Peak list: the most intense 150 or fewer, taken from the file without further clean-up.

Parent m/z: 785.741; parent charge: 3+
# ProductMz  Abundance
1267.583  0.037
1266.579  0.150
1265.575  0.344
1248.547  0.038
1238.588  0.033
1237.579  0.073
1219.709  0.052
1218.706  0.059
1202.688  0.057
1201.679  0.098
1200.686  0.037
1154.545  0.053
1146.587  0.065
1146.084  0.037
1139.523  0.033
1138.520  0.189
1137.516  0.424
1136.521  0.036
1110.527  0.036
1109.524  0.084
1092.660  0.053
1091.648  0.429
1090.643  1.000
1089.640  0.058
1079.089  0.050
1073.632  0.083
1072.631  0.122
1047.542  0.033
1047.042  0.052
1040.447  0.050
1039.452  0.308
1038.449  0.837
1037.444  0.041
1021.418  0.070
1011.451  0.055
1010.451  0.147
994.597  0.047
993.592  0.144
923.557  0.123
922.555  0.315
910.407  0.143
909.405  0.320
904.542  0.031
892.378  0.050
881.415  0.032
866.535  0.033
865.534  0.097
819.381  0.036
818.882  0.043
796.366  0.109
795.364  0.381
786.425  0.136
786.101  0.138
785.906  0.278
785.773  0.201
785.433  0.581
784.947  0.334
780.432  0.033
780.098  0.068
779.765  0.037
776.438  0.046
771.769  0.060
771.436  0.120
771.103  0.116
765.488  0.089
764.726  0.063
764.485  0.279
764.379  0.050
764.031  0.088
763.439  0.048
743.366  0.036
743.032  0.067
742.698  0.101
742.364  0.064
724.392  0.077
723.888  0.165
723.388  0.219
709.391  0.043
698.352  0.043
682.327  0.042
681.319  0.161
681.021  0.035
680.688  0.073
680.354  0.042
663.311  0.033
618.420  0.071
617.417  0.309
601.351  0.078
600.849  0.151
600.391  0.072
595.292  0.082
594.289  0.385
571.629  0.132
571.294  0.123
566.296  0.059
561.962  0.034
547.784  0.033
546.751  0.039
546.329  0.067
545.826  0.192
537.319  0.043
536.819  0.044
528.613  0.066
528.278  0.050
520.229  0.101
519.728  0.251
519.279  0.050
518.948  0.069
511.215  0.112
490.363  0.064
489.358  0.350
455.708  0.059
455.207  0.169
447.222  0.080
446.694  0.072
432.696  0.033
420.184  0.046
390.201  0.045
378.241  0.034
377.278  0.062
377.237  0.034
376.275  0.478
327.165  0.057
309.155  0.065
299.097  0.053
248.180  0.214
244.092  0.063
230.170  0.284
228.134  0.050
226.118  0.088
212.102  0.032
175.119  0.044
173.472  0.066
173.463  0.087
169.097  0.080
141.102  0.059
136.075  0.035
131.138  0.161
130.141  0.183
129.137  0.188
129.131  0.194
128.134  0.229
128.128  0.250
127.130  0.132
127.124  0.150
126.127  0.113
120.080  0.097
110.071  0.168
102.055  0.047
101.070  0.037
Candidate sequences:
1. (tmt)-C(cam)GFSNNEVQPAGTFQLK(tmt), probability 99%
PTMs: a TMT 6/10/11-plex tag on the N-terminus, carbamidomethylation on C1 and a TMT 6/10/11-plex tag on K17; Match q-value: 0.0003; Taxon: Chaetomium thermophilum
Peak assignments: 376.275 is y1 +K(tmt) | 489.358 is y2 +L | 617.417 is y3 +Q | 764.485 is y4 +F | 865.534 is y5 +T | 922.555 is y6 +G | 993.592 is y7 +A | 1090.643 is y8 +P | 545.826 is y8++ | 1218.706 is y9 +Q | 390.201 is b1 +(tmt)-C(cam) | 447.222 is b2 +G | 594.289 is b3 +F | 681.319 is b4 +S | 795.364 is b5 +N | 909.405 is b6 +N | 1038.449 is b7 +E | 1137.516 is b8 +V | 1265.575 is b9 +Q | 600.391 is y3-NH3 | 904.542 is y6-H2O | 1072.631 is y8-H2O | 536.819 is y8-H2O++ | 1200.686 is y9-H2O | 1201.679 is y9-NH3 | 600.849 is y9-H2O++ | 663.311 is b4-H2O | 892.378 is b6-NH3 | 1021.418 is b7-NH3 | 1248.547 is b9-NH3 | 566.296 is a3 | 881.415 is a6 | 1010.451 is a7 | 1109.524 is a8 | 1237.579 is a9 | 141.102 is int PA-CO | 169.097 is int PA | 226.118 is int QP | 228.134 is int VQ | 244.092 is int NE | 327.165 is int PAGT | 101.070 is Imm-Q | 102.055 is Imm-E | 120.080 is Imm-F | 230.170 is tag ion | 126.127 is reporter ion | 127.124 is reporter ion | 127.130 is reporter ion | 128.128 is reporter ion | 128.134 is reporter ion | 129.131 is reporter ion | 129.137 is reporter ion | 130.141 is reporter ion | 131.138 is reporter ion | 377.278 is y1 isotope | 490.363 is y2 isotope | 537.319 is y8-H2O++ isotope | 546.329 is y8++ isotope | 595.292 is b3 isotope | 601.351 is y9-H2O++ isotope | 618.420 is y3 isotope | 682.327 is b4 isotope | 765.488 is y4 isotope | 796.366 is b5 isotope | 866.535 is y5 isotope | 910.407 is b6 isotope | 923.557 is y6 isotope | 994.597 is y7 isotope | 1011.451 is a7 isotope | 1039.452 is b7 isotope | 1040.447 is b7 2nd isotope | 1073.632 is y8-H2O isotope | 1091.648 is y8 isotope | 1092.660 is y8 2nd isotope | 1110.527 is a8 isotope | 1138.520 is b8 isotope | 1139.523 is b8 2nd isotope | 1202.688 is y9-NH3 isotope | 1219.709 is y9 isotope | 1238.588 is a9 isotope | 1266.579 is b9 isotope | 1267.583 is b9 2nd isotope

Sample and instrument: The biological source of the sample is Thermochaetoides thermophila. Sample details: strain: CGMCC 3.17990; material: mycelium; medium: CCM medium; time: 3 days growth; temperature: 30, 50 and 55 °C mixed in one TMT set; fraction: 11. The protease here was trypsin. Spectra from Q Exactive Plus, fragmentation method HCD.